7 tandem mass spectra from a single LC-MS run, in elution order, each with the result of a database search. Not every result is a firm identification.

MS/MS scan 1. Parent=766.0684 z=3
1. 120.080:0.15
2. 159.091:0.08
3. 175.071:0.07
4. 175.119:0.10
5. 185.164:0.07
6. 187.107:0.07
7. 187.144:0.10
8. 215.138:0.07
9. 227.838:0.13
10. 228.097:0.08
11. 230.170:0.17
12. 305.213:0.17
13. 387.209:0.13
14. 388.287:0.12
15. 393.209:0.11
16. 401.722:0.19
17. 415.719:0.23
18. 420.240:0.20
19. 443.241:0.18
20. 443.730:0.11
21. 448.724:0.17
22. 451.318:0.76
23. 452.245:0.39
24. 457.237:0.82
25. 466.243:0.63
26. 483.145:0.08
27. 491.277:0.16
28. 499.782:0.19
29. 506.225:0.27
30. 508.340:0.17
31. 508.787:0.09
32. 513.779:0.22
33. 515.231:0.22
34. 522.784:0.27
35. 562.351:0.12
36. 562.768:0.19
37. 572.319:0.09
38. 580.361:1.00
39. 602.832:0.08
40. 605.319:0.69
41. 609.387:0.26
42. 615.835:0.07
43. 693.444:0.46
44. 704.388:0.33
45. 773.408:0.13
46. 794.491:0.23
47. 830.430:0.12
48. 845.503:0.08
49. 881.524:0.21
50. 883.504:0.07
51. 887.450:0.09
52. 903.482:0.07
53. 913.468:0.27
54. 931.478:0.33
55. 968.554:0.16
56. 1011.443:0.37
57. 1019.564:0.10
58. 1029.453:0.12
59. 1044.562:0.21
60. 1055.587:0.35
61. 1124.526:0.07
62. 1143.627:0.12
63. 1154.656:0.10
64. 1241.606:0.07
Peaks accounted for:
451.32 y1
580.36 y2
693.44 y3
794.49 y4
881.52 y5
968.55 y6
1055.59 y7
1154.66 y8
420.24 b1
491.28 b2
605.32 b3
704.39 b4
1029.45 b7
1241.61 b9
562.35 y2-18
773.41 b5-98
830.43 b6-98
931.48 b7-98
1011.44 b7-18
1044.56 b8-98
1124.53 b8-18
1143.63 b9-98
175.07 int. SS
187.11 int. VS
187.14 int. TL-28
215.14 int. TL
305.21 whole tag
Sequences that fit:
1. [TMTpro]-DANVS[Phospho]GTLVSSSTLEK[TMTpro] (prob. 99%)
Precursor error: -1.0 ppm | Matched intensity: 50% | Backbone bonds with an ion: 13 of 15 | Neutral mass: 2295.183 Da

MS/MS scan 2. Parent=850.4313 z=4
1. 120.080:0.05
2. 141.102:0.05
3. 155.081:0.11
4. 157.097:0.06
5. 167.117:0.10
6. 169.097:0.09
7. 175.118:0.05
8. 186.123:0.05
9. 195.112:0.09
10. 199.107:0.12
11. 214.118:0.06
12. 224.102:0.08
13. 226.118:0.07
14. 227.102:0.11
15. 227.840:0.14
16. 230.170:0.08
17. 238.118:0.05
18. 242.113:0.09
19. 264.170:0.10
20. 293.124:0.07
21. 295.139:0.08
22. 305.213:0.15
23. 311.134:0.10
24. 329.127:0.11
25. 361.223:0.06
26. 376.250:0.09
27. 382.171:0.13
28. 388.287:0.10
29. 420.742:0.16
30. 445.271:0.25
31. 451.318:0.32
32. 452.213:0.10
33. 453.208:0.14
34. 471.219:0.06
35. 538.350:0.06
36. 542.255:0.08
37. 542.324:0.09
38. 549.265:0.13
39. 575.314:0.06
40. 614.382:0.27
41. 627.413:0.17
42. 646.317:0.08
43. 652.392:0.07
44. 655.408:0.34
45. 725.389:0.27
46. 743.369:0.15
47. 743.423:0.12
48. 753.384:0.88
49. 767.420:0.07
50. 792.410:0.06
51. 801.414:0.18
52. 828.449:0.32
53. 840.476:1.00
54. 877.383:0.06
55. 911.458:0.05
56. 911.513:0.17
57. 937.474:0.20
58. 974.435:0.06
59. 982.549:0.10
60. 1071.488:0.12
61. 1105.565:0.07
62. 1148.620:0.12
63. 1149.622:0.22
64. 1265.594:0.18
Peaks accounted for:
451.32 y1
614.38 y2
743.42 y3
840.48 y4
420.74 y4^2+
911.51 y5
982.55 y6
376.25 b1
753.38 b4
445.27 b2-98
542.32 b3-98
655.41 b4-98
725.39 a4
141.10 int. PA-28
155.08 int. PG
167.12 int. PP-28
169.10 int. PA
195.11 int. PP
199.11 int. EP-28
214.12 int. AAA
224.10 int. PGS-18
226.12 int. PGA
227.10 int. EP
242.11 int. PGS
329.13 int. PAC[Carbamidomethyl]
452.21 int. PPGAE
471.22 int. PGSSAA
549.27 int. PPPGAE
305.21 whole tag
Sequences that fit:
1. [TMTpro]-AS[Phospho]PLPPPPPPPGAEPAC[Carbamidomethyl]PGSSAAAPEYK[TMTpro] (prob. 90%)
Precursor error: +1.4 ppm | Matched intensity: 61% | Backbone bonds with an ion: 8 of 27 | Neutral mass: 3397.696 Da

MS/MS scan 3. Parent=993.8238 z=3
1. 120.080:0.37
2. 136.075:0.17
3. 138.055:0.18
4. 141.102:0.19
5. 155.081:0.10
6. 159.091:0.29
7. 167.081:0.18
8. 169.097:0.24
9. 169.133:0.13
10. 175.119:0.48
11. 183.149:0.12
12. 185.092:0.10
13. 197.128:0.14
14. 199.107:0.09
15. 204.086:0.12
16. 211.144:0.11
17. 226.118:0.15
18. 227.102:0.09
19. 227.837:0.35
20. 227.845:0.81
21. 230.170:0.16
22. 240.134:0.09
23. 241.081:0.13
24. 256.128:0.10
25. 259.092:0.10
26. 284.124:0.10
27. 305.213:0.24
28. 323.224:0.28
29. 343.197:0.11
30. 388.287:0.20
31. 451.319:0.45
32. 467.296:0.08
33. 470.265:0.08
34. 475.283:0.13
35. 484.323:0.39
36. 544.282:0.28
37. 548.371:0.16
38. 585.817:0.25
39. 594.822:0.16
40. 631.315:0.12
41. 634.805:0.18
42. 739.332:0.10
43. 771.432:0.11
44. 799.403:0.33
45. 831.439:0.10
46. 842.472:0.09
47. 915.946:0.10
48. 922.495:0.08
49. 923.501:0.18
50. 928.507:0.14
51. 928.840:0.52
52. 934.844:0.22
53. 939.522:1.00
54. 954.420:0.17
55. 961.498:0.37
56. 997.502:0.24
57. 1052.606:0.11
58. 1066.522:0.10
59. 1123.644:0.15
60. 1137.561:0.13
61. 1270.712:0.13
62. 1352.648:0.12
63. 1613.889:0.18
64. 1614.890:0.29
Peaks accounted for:
175.12 y1
484.32 y4
771.43 y7
842.47 y8
939.52 y9
470.27 y9^2+
1052.61 y10
1123.64 y11
1270.71 y12
1613.89 y15
467.30 y4-17
922.50 y9-17
634.81 b9-98^2+
240.13 int. PAA
120.08 imm F
305.21 whole tag
1614.89 y15 M+1
Sequences that fit:
1. [TMTpro]-RRGSS[Phospho]GS[Phospho]VDETLFALPAASEPVIR (prob. 35%)
2. [TMTpro]-RRGS[Phospho]SGS[Phospho]VDETLFALPAASEPVIR (prob. 30%)
3. [TMTpro]-RRGS[Phospho]S[Phospho]GSVDETLFALPAASEPVIR (prob. 20%)
4. none of these (prob. 15%)
Neutral mass: 2978.450 Da

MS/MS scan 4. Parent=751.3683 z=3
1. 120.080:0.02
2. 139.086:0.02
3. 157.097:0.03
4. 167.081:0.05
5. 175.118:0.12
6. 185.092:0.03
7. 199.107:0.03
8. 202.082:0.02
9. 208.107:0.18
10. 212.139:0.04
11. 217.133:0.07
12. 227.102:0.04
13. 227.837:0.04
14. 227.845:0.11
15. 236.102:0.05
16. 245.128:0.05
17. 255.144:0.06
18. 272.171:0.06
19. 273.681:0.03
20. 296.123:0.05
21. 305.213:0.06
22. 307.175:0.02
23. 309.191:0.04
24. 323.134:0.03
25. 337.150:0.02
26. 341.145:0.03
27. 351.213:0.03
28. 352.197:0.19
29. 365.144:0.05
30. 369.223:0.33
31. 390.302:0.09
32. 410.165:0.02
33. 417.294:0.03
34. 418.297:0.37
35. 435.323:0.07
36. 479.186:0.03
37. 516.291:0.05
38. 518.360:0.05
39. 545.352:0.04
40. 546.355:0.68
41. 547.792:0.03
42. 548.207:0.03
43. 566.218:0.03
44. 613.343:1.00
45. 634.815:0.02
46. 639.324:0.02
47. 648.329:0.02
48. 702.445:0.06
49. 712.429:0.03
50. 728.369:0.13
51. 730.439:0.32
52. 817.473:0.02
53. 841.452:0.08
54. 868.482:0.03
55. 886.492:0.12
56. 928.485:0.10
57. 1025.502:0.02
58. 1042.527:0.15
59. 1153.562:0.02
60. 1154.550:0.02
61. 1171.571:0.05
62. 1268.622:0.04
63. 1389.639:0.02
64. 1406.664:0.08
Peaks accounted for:
175.12 y1
272.17 y2
369.22 y3
516.29 y4
613.34 y5
307.18 y5^2+
728.37 y6
841.45 y7
928.49 y8
1042.53 y9
1171.57 y10
1268.62 y11
634.82 y11^2+
418.30 b1
546.36 b2
730.44 b4
817.47 b5
255.14 y2-17
351.21 y3-18
352.20 y3-17
1025.50 y9-17
1153.56 y10-18
1154.55 y10-17
712.43 b4-18
886.49 b6-98
390.30 a1
518.36 a2
702.45 a4
157.10 int. PS-28
167.08 int. PS-18
185.09 int. PS
199.11 int. PE-28
202.08 int. NS
217.13 int. PF-28
227.10 int. PE
245.13 int. PF
323.13 int. PEN-18
341.15 int. PEN
120.08 imm F
305.21 whole tag
Sequences that fit:
1. [TMTpro]-LQPSSS[Phospho]PENSLDPFPPR (prob. 95%)
Precursor error: -0.7 ppm | Matched intensity: 81% | Backbone bonds with an ion: 15 of 16 | Neutral mass: 2251.083 Da

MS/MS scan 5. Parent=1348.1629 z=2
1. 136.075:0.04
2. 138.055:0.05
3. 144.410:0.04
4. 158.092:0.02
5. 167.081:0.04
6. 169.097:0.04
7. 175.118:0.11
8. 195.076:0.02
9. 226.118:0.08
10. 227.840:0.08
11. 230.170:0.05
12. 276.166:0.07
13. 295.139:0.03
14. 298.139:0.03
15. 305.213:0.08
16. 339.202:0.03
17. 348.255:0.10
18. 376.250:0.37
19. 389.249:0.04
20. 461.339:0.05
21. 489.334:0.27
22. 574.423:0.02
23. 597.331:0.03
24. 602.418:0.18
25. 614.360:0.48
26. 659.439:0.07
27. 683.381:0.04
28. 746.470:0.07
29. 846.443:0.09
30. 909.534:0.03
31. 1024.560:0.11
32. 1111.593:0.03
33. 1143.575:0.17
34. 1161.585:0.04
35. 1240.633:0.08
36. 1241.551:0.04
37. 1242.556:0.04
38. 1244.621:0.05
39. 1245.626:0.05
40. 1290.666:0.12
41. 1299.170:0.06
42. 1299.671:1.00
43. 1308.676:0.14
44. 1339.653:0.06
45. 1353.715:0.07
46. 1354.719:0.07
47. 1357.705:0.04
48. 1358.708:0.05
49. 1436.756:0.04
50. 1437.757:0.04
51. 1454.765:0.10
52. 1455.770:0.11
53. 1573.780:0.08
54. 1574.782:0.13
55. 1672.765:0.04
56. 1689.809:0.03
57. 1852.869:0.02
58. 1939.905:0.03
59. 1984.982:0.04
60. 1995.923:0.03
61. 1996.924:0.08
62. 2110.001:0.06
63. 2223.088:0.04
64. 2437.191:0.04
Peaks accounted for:
175.12 y1
276.17 y2
389.25 y3
614.36 y5
1241.55 y10
376.25 b1
489.33 b2
602.42 b3
659.44 b4
746.47 b5
909.53 b6
1024.56 b7
1111.59 b8
1240.63 b9
1353.72 b10
1454.77 b11
158.09 y1-17
597.33 y5-17
683.38 y6-98
846.44 y7-98
1143.58 y10-98
1244.62 y11-98
1357.71 y12-98
1573.78 y14-98
1995.92 y18-98
1436.76 b11-18
348.26 a1
461.34 a2
574.42 a3
1299.17 precursor-98^2+
1339.65 precursor-17^2+
169.10 int. PA
226.12 int. PQ
298.14 int. PAE
339.20 int. PQL
136.08 imm Y
305.21 whole tag
1242.56 y10 M+1
1245.63 y11-98 M+1
1354.72 b10 M+1
1358.71 y12-98 M+1
1437.76 b11-18 M+1
1455.77 b11 M+1
1574.78 y14-98 M+1
Sequences that fit:
1. [TMTpro]-AILGSYDSELTPAEYS[Phospho]PQLTR (prob. 99%)
Precursor error: -0.1 ppm | Matched intensity: 65% | Backbone bonds with an ion: 15 of 20 | Neutral mass: 2694.311 Da

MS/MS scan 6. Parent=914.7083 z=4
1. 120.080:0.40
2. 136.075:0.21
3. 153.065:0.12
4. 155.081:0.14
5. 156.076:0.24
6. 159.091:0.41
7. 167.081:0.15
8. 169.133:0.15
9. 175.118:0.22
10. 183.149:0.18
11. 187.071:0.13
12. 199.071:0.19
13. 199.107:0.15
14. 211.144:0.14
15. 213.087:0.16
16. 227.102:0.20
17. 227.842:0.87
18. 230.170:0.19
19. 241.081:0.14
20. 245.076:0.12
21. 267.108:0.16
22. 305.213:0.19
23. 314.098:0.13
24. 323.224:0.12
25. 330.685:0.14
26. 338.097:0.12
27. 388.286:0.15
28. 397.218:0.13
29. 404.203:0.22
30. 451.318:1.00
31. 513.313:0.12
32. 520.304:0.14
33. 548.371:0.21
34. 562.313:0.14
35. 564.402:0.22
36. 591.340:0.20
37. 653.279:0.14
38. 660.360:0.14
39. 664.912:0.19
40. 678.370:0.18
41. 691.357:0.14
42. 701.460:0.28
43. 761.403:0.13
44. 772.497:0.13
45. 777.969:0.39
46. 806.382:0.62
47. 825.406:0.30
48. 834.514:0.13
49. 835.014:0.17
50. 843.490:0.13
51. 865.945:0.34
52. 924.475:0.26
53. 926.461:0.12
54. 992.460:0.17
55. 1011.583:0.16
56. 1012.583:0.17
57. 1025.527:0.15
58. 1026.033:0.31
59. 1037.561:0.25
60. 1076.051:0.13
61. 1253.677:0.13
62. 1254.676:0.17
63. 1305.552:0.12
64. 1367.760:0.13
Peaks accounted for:
451.32 y1
777.97 y9^2+
834.51 y10^2+
562.31 b3
691.36 b4
806.38 b5
992.46 b6
1305.55 b9-98
159.09 imm W
305.21 whole tag
835.01 y10^2+ M+1
Sequences that fit:
1. [TMTpro]-AADEDWDS[Phospho]ELEDDLLGEDLLSGK[TMTpro]K[TMTpro] (prob. 90%)
Precursor error: +0.8 ppm | Matched intensity: 26% | Backbone bonds with an ion: 7 of 23 | Neutral mass: 3654.804 Da

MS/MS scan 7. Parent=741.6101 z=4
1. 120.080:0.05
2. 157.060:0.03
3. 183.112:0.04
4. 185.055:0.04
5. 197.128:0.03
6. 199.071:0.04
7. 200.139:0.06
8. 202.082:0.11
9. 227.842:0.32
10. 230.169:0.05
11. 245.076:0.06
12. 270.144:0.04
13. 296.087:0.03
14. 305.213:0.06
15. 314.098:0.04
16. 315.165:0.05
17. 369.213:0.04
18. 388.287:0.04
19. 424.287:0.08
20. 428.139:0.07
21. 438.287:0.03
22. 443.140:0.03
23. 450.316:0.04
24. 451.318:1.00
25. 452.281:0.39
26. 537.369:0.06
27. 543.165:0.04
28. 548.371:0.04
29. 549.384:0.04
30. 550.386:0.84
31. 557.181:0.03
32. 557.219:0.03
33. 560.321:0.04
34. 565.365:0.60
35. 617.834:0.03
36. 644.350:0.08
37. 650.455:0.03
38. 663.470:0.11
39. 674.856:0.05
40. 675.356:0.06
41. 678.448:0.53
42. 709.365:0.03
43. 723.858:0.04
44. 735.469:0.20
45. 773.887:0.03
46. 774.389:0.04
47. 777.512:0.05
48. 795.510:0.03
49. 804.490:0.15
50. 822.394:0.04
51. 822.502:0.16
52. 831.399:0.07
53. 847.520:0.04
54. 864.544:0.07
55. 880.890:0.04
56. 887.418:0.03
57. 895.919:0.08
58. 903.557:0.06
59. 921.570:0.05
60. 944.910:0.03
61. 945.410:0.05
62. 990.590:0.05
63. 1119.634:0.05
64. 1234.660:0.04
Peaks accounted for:
451.32 y1
550.39 y2
663.47 y3
777.51 y4
864.54 y5
452.28 b1
565.37 b2
678.45 b3
735.47 b4
822.50 b5
921.57 b6
847.52 y5-17
804.49 b5-18
903.56 b6-18
990.59 b7-98
1119.63 b8-98
1234.66 b9-98
424.29 a1
537.37 a2
650.46 a3
202.08 int. SN
245.08 int. ED
315.17 int. ISN
120.08 imm F
305.21 whole tag
Sequences that fit:
1. [TMTpro]-FIIGSVS[Phospho]EDNS[Phospho]EDEISNLVK[TMTpro] (prob. 98%)
Precursor error: +0.1 ppm | Matched intensity: 72% | Backbone bonds with an ion: 11 of 19 | Neutral mass: 2962.411 Da

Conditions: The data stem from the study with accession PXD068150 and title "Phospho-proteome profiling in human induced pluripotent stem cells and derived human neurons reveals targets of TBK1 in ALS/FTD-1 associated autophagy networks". The sample originates from Homo sapiens. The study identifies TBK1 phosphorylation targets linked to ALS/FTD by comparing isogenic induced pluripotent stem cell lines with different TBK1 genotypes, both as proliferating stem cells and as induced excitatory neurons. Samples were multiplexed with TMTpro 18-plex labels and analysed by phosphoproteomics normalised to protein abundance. The proteins were cleaved with trypsin. Fragmentation technique: HCD.